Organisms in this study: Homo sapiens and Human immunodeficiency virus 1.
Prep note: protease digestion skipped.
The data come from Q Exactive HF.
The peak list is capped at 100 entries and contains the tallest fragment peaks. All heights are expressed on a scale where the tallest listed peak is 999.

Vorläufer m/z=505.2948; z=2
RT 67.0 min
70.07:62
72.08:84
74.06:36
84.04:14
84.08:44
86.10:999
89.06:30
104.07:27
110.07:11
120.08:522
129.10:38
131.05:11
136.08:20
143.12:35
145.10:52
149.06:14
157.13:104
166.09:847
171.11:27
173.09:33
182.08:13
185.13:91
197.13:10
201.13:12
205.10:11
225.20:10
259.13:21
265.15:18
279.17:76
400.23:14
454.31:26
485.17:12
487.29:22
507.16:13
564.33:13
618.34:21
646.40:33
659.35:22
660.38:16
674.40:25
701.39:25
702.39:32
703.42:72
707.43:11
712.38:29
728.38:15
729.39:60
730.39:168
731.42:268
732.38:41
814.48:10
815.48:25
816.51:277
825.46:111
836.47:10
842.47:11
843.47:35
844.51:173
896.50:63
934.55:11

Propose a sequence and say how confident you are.
IAIRGYGLF, probability 99%

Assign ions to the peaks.
immonium L/I = 86.10; immonium F = 120.08; immonium Y = 136.08; internal-GL-CO = 143.12; a2 = 157.13; y1 = 166.09; internal-GL = 171.11; b2 = 185.13; y2 = 279.17; b4 = 454.31; a6 = 646.40; b6 = 674.40; a7 = 703.42; y6 = 712.38; b7 = 731.42; a8 = 816.51; y7 = 825.46; b8 = 844.51; y8 = 896.50

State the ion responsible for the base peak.
m/z 86.10 is assigned as immonium L/I, that is, the immonium ion of leucine or isoleucine.

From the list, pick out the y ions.
y1, y2, y6, y7 and y8.

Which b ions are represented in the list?
b2, b4, b6, b7 and b8.